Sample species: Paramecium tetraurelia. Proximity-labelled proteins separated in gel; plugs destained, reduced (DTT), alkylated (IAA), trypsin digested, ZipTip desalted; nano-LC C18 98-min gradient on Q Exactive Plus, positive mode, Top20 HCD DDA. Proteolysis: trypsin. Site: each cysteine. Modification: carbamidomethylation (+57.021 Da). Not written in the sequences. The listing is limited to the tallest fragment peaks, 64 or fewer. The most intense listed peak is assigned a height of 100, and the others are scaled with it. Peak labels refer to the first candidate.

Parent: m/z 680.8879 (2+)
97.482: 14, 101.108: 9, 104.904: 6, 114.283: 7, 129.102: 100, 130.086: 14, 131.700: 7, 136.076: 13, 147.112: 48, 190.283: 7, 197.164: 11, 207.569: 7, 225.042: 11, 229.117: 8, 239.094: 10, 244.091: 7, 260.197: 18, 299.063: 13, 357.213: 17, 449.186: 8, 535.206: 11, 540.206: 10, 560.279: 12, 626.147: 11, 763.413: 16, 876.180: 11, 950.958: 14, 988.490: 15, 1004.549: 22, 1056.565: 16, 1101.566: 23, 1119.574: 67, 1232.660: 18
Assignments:
147.112	y1 +K
260.197	y2 +I
763.413	y7
1004.549	y9 +QL
1119.574	y10 +D
1232.660	y11 +I
357.213	b3 +KID
988.490	b9
1101.566	b10 +I
129.102	y1-H2O
130.086	y1-NH3
101.108	a1
229.117	ID internal
244.091	DQ internal
Possible identities:
* KIDQLESSSIIK: 0.99
Modifications: none
Formula: C59H105N15O21
Matched intensity: 66%
Bond coverage: 7 of 11
From protein: GRIP domain-containing protein (GSPATT00007625001, A0CI73)
Neutral mass: 1359.761 Da